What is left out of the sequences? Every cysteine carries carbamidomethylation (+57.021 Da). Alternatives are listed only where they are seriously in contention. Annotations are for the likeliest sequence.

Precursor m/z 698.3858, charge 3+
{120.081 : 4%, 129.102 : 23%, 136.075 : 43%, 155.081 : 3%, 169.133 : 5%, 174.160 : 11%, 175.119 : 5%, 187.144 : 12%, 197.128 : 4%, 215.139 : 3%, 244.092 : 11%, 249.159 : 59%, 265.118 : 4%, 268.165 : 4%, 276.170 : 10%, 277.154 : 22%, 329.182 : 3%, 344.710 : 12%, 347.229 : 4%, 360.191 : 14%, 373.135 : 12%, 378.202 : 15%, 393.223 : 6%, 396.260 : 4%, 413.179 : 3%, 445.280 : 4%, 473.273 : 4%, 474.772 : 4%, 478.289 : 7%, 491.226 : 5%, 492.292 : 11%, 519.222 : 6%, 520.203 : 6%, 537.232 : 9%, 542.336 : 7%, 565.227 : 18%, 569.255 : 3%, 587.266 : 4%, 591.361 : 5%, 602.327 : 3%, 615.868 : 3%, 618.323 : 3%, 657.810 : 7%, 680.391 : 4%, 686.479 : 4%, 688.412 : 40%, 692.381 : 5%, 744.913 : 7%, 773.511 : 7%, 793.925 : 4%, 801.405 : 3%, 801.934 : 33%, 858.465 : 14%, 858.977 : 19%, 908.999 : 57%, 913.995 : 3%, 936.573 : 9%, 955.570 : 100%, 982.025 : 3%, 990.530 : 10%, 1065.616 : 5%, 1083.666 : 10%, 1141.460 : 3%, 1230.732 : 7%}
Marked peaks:
mz,ion
175.12,y1
393.22,y3
492.29,y4
591.36,y5
688.41,y6
344.71,y6++
955.57,y9
478.29,y9++
1083.67,y10
542.34,y10++
1230.73,y11
615.87,y11++
680.39,y12++
744.91,y13++
801.93,y14++
909.00,y16++
990.53,y17++
277.15,b2
378.20,b3
618.32,b10++
982.03,y17-NH3++
360.19,b3-H2O
473.27,b4-H2O
249.16,a2
692.38,prec-H2O+++
155.08,internal-PG
169.13,internal-PV-CO
187.14,internal-TI-CO
197.13,internal-PV
215.14,internal-TI
244.09,internal-NE
265.12,internal-YT
268.17,internal-PGL
276.17,internal-FK
329.18,internal-TIN
373.14,internal-NEE
396.26,internal-KPGL
520.20,internal-NEEF
120.08,imm. F
136.08,imm. Y
Top hit: LYTINEEFKPGLPVVAFR (confidence 0.99)
Monoisotopic mass: 2092.1357 Da
Precursor error: -0.1 ppm
Bonds covered: 15 of 17
From protein: Glutamate decarboxylase (GAD1, A0A1D8PF79)
Residues the ladder does not order: G11-L12, A16-F17
Likely also present: QEIECQNQEYSLLLSIK/3 at m/z 699.02, with y3 347.23, y6 686.48, y7 773.51, y8 936.57, y9 1065.62

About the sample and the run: This sample is of Candida albicans origin. Protein cleavage by trypsin. The mass spectrometer was Q Exactive HF.